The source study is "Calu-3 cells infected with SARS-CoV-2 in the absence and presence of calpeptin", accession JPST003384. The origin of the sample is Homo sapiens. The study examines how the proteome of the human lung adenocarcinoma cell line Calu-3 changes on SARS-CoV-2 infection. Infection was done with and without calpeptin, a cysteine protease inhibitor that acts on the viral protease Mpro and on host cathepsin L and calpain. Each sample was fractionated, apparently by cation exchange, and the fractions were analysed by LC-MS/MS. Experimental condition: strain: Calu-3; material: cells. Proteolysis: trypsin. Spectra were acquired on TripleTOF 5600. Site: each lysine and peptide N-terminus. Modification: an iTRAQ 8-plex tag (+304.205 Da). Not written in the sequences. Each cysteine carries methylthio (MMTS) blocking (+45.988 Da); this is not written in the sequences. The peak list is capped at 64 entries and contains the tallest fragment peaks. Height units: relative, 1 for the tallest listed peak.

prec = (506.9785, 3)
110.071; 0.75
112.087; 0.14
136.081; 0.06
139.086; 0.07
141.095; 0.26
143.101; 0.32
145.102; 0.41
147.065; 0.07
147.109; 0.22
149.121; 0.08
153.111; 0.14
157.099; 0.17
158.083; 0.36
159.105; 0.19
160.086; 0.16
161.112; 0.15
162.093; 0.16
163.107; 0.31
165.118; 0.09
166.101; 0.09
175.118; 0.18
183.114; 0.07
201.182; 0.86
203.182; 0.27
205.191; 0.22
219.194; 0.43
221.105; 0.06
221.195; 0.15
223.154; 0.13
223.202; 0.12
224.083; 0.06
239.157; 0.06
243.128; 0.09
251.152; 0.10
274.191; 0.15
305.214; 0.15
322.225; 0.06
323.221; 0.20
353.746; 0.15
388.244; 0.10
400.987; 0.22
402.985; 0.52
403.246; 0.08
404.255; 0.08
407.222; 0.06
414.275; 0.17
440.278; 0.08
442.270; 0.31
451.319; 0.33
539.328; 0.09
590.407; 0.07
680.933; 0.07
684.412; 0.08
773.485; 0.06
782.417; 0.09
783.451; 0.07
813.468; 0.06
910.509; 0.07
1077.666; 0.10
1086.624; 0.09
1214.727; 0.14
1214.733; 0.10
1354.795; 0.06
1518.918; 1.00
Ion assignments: 1518.92: precursor | 110.07: immonium H | 451.32: y1 | 442.27: b1 | 414.28: a1 | 305.21: intact tag | 353.75: y3 2+ | 112.09: immonium R-NH3 | 1077.67: y6 | 539.33: y6 2+ | 407.22: b4 2+
Candidate sequences:
1. HIEEVRK: 0.90
Mods: only the fixed ones
Monoisotopic mass: 1517.9139 Da
Mass error: -0.2 ppm
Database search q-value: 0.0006
Taxon: Homo sapiens